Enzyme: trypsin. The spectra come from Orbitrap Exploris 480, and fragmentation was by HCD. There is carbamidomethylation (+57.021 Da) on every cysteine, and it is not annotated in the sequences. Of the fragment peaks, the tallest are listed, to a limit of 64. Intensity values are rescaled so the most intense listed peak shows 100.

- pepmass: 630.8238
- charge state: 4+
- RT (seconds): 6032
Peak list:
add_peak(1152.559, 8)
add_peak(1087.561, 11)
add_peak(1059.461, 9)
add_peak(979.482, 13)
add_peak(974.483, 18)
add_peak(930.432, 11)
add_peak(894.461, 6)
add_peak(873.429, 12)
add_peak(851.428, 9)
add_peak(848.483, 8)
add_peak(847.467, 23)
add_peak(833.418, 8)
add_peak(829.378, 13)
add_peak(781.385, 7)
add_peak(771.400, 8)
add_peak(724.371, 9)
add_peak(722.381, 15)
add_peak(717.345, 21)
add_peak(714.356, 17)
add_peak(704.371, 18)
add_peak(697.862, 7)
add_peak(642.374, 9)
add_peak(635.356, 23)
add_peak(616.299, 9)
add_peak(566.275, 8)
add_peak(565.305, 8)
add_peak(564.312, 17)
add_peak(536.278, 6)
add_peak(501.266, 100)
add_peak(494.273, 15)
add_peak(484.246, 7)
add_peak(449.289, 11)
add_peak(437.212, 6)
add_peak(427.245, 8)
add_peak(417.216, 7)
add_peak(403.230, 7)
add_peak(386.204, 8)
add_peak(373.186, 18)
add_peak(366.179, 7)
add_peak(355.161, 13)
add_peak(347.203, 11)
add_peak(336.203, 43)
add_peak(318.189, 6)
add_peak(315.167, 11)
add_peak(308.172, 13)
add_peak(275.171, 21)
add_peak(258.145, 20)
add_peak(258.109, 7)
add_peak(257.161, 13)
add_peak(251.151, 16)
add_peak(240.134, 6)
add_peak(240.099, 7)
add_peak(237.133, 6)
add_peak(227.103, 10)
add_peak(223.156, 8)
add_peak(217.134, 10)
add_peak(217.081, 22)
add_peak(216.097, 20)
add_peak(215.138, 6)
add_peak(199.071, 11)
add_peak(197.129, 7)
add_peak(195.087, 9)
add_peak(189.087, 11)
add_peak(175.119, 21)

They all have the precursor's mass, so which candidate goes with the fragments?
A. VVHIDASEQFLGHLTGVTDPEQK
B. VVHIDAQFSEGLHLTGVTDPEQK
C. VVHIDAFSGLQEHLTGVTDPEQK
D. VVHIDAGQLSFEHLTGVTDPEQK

Result: A, VVHIDASEQFLGHLTGVTDPEQK. Match counts for b and y ions: 16 for A, 13 for B, 12 for C and 12 for D.

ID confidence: 0.99
Peaks accounted for:
| m/z | ion |
|---|---|
| 189.087 | int SE-CO |
| 195.087 | int GH |
| 197.129 | int LT-H2O |
| 199.071 | int SE-H2O |
| 215.138 | int LT |
| 217.081 | int SE |
| 223.156 | int HI-CO |
| 227.103 | int PE |
| 237.133 | int VH |
| 240.099 | int EQ-H2O |
| 251.151 | int HI |
| 257.161 | y2-H2O |
| 258.109 | int EQ |
| 258.145 | y2-NH3 |
| 275.171 | y2 |
| 308.172 | int LGH |
| 318.189 | b3-H2O |
| 336.203 | b3 |
| 355.161 | int PEQ |
| 366.179 | int HID |
| 386.204 | y3-H2O |
| 437.212 | int HIDA |
| 449.289 | b4 |
| 501.266 | y4 |
| 564.312 | b5 |
| 616.299 | y5 |
| 635.356 | b6 |
| 697.862 | y13++ |
| 704.371 | b7-H2O |
| 717.345 | y6 |
| 722.381 | b7 |
| 771.400 | y14++ |
| 833.418 | b8-H2O |
| 851.428 | b8 |
| 873.429 | y8 |
| 974.483 | y9 |
| 979.482 | b9 |
| 1087.561 | y10 |
| 1152.559 | y21-H2O++ |